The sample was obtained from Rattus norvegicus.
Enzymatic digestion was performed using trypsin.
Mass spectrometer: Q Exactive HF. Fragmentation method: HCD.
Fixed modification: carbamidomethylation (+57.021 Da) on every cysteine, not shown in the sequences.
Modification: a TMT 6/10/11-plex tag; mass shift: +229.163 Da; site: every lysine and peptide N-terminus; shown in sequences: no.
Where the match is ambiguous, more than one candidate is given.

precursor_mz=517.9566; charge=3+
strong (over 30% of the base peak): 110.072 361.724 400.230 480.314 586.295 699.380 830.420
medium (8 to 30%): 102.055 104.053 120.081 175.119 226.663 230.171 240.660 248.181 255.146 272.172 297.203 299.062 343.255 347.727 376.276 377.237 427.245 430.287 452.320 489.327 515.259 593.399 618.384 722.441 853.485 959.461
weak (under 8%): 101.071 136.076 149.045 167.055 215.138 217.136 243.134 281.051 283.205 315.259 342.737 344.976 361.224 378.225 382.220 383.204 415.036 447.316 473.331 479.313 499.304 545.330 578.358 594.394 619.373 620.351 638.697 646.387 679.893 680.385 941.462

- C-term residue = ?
  The residue is arginine (R).

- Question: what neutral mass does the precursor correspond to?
  Result 1550.848 Da; calc: (m/z − 1.00728) × 3.

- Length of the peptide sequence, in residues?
  A total of 11 residues.

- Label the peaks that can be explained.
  {"y1+": 175.119, "y2+": 272.172, "y3+": 400.230, "y4+": 515.259, "y5+": 586.295, "y6+": 699.380, "y7+": 830.420, "y8+": 959.461, "b1+": 343.255, "b2+": 480.314, "b2++": 240.660, "b3+": 593.399, "b3++": 297.203, "b4+": 722.441, "b4++": 361.724, "b5+": 853.485, "b5++": 427.245, "y2-NH3+": 255.146, "y3-H2O+": 382.220, "y3-NH3+": 383.204, "a1+": 315.259, "a2+": 452.320, "int LE-CO": 215.138, "int LE": 243.134, "imm Q": 101.071, "imm E": 102.055, "imm M": 104.053, "imm H": 110.072, "whole tag": 230.171}

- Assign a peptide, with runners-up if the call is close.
  1. LHLEMLADQPR: 0.99

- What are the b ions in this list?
  b1, b2, b3, b4 and b5.

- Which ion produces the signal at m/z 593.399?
  At m/z 593.399: b3+, corresponding to the first 3 residues (LHL), charge 1+.

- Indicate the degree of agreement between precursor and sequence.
  The error is +2.4 ppm, given a calculated m/z of 517.9553.

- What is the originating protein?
  Protein arginine methyltransferase 2 (Prmt2, Q6AYB9), residues 141 to 151; the same sequence is also encoded elsewhere (other genes: 1).